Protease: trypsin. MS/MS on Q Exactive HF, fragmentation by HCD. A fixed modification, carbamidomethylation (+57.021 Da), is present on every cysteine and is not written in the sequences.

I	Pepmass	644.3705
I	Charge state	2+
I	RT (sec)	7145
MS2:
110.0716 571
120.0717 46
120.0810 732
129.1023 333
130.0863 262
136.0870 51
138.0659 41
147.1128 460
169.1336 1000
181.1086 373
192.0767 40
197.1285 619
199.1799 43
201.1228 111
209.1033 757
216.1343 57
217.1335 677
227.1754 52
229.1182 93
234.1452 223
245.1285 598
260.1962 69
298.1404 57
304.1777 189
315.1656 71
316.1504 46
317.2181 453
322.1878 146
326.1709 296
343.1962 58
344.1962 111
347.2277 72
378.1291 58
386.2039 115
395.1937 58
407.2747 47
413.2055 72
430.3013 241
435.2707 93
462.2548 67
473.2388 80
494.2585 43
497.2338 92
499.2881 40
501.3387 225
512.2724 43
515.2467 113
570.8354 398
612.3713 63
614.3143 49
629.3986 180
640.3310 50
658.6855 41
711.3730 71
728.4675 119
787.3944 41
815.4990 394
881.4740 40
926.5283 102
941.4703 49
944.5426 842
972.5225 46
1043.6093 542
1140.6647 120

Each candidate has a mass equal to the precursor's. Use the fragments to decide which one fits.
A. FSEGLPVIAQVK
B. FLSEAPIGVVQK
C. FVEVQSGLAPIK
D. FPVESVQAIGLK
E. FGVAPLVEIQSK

FPVESVQAIGLK, listed as D.

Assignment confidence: 99%
Assignments:
120.08  immonium F
129.10  y1-H2O
130.09  y1-NH3
147.11  y1
169.13  PV-CO internal
197.13  PV internal
201.12  VE-CO internal
217.13  a2
229.12  VE internal
245.13  b2
260.20  y2
298.14  VES-H2O internal
315.17  SVQ internal
316.15  VES internal
317.22  y3
326.17  PVE internal
344.20  b3
386.20  SVQA internal
413.21  PVES internal
430.30  y4
473.24  b4
501.34  y5
512.27  PVESV internal
570.84  y11^2
612.37  y6-NH3
629.40  y6
640.33  PVESVQ internal
728.47  y7
787.39  b7
815.50  y8
926.53  y9-H2O
944.54  y9
1043.61  y10
1140.66  y11
Likely co-fragmented peptide: HALIIYDDLSK, 2+, precursor 644.35. Ions: b2 209.10, y2 234.15, b3 322.19, y3 347.23, b4 435.27, y4 462.25, b8 941.47